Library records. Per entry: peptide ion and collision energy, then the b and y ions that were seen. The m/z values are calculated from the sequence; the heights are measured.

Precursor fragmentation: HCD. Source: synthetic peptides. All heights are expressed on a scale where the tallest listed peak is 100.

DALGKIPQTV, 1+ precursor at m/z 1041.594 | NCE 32
187.07,4% = b(2); 300.16,17% = b(3); 347.19,2% = y(3); 357.18,22% = b(4); 444.25,25% = y(4); 485.27,27% = b(5); 557.33,7% = y(5); 598.36,100% = b(6);
685.42,2% = y(6); 695.41,2% = b(7); 742.45,2% = y(7); 823.47,1% = b(8); 924.51,1% = b(9); 926.57,1% = y(9)

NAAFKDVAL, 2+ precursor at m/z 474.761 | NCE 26
132.10,65% = y(1); 186.09,76% = b(2); 203.14,33% = y(2); 257.12,33% = b(3); 324.16,2% = b(6)²⁺; 346.70,3% = y(6)²⁺; 373.70,3% = b(7)²⁺; 404.19,7% = b(4);
409.21,3% = b(8)²⁺; 417.23,1% = y(4); 417.74,1% = y(8)²⁺; 532.29,2% = b(5); 545.33,21% = y(5); 647.31,18% = b(6); 692.40,66% = y(6); 746.38,38% = b(7);
763.43,100% = y(7); 817.42,42% = b(8); 834.47,11% = y(8)

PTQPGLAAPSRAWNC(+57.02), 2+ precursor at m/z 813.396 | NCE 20
179.05,3% = y(1); 199.11,5% = b(2); 293.09,12% = y(2); 327.17,80% = b(3); 479.17,2% = y(3); 481.24,4% = b(5); 594.32,25% = b(6); 650.32,36% = y(12)²⁺;
665.36,28% = b(7); 667.35,6% = b(13)²⁺; 714.35,30% = y(13)²⁺; 724.38,21% = b(14)²⁺; 736.40,28% = b(8); 890.39,50% = y(7); 961.43,34% = y(8); 1032.47,36% = y(9);
1145.55,8% = y(10); 1202.57,5% = y(11); 1299.63,100% = y(12); 1333.70,6% = b(13); 1427.68,2% = y(13)

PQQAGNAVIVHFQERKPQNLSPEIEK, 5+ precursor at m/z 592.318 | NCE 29
147.11,11% = y(1); 226.12,13% = b(2); 276.16,3% = y(2); 308.17,4% = y(5)²⁺; 354.18,14% = b(3); 389.24,4% = y(3); 425.21,10% = b(4); 482.24,5% = b(5);
558.30,2% = b(11)²⁺; 559.29,2% = b(15)³⁺; 596.28,31% = b(6); 615.00,4% = y(15)³⁺; 615.33,21% = y(5); 660.68,41% = y(16)³⁺; 667.32,29% = b(7); 693.70,44% = y(17)³⁺;
702.37,10% = y(6); 731.40,100% = y(18)³⁺; 760.39,3% = b(14)²⁺; 764.42,26% = y(19)³⁺; 766.38,9% = b(8); 788.10,11% = y(20)³⁺; 826.12,3% = y(21)³⁺; 848.45,5% = y(14)²⁺;
902.48,4% = b(16)²⁺; 921.99,9% = y(15)²⁺; 990.52,5% = y(16)²⁺

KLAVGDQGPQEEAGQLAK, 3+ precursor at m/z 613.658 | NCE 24
147.11,30% = y(1); 218.15,25% = y(2); 313.22,21% = b(3); 331.23,17% = y(3); 385.21,8% = b(8)²⁺; 412.29,51% = b(4); 497.77,21% = b(10)²⁺; 516.31,64% = y(5);
535.78,100% = y(10)²⁺; 562.29,40% = b(11)²⁺; 564.29,40% = y(11)²⁺; 584.34,20% = b(6); 587.35,79% = y(6); 626.81,31% = b(12)²⁺; 662.33,15% = b(13)²⁺; 712.40,37% = b(7);
714.34,36% = y(14)²⁺; 716.39,70% = y(7); 754.87,12% = b(15)²⁺; 763.88,25% = y(15)²⁺; 769.42,85% = b(8); 799.39,15% = y(16)²⁺; 845.44,86% = y(8); 994.53,19% = b(10)

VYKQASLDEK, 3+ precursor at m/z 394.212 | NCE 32
147.11,47% = y(1); 260.15,2% = b(4)²⁺; 263.14,6% = b(2); 276.16,100% = y(2); 391.18,57% = y(3); 391.23,2% = b(3); 459.75,29% = y(8)²⁺; 504.27,30% = y(4);
519.29,8% = b(4); 541.28,9% = y(9)²⁺; 591.30,45% = y(5); 662.34,65% = y(6); 677.36,2% = b(6); 790.39,65% = y(7); 918.49,7% = y(8)

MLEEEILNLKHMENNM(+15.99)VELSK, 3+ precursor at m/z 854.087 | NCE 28
147.11,15% = y(1); 234.14,23% = y(2); 245.13,81% = b(2); 347.23,15% = y(3); 374.17,29% = b(3); 503.22,19% = b(4); 632.26,19% = b(5); 674.31,19% = y(11)²⁺;
738.35,15% = y(12)²⁺; 745.34,22% = b(6); 836.42,16% = y(7); 851.92,43% = y(14)²⁺; 908.46,56% = y(15)²⁺; 950.46,15% = y(8); 965.00,63% = y(16)²⁺; 1029.52,56% = y(17)²⁺;
1079.50,16% = y(9); 1094.04,58% = y(18)²⁺; 1107.52,13% = b(18)²⁺; 1158.56,100% = y(19)²⁺; 1215.11,12% = y(20)²⁺; 1347.60,11% = y(11)